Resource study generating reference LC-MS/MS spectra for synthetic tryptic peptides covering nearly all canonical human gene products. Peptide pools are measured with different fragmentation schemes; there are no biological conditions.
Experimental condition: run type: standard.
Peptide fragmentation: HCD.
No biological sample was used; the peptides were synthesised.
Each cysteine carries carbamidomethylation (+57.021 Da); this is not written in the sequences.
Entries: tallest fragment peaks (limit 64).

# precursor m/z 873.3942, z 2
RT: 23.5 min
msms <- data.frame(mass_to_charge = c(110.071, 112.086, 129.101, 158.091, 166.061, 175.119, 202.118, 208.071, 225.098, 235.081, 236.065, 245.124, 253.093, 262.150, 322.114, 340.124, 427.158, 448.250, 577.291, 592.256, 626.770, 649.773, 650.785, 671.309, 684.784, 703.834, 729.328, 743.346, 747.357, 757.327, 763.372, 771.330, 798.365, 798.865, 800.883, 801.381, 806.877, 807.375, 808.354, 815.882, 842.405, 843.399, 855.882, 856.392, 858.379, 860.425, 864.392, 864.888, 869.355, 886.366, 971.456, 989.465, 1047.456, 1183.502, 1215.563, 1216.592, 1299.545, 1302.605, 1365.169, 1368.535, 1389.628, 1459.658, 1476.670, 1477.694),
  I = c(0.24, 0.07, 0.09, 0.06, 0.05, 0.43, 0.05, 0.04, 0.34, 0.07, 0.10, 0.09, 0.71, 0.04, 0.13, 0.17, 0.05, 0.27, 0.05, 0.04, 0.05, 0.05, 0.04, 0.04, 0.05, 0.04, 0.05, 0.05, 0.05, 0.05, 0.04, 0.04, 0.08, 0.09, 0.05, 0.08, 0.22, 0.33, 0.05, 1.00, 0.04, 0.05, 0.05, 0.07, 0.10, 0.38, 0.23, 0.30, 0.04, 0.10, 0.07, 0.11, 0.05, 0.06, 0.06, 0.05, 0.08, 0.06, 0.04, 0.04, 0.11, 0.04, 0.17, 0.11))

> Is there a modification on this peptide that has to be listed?
No modifications to list.

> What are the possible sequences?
{"DHSSSSREPWESVSR": "very high"}

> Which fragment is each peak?
175.119: y1, 262.150: y2, 448.250: y4, 577.291: y5, 763.372: y6, 860.425: y7, 989.465: y8, 703.834: y12^2+, 747.357: y13^2+, 815.882: y14^2+, 253.093: b2, 340.124: b3, 427.158: b4, 757.327: b7, 886.366: b8, 649.773: b11^2+, 158.091: y1-17, 245.124: y2-17, 842.405: y7-18, 843.399: y7-17, 971.456: y8-18, 1215.563: y10-17, 1302.605: y11-17, 1389.628: y12-17, 1476.670: y13-17, 806.877: y14-18^2+, 807.375: y14-17^2+, 235.081: b2-18, 322.114: b3-18, 1368.535: b12-17, 225.098: a2, 729.328: a7, 864.392: p-18^2+, 864.888: p-17^2+, 110.071: imm(H), 112.086: imm(R-17)

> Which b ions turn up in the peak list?
b2, b3, b4, b7, b8 and b11.

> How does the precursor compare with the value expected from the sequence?
The calculated m/z equals 873.3955; accordingly, the error equals -1.5 ppm.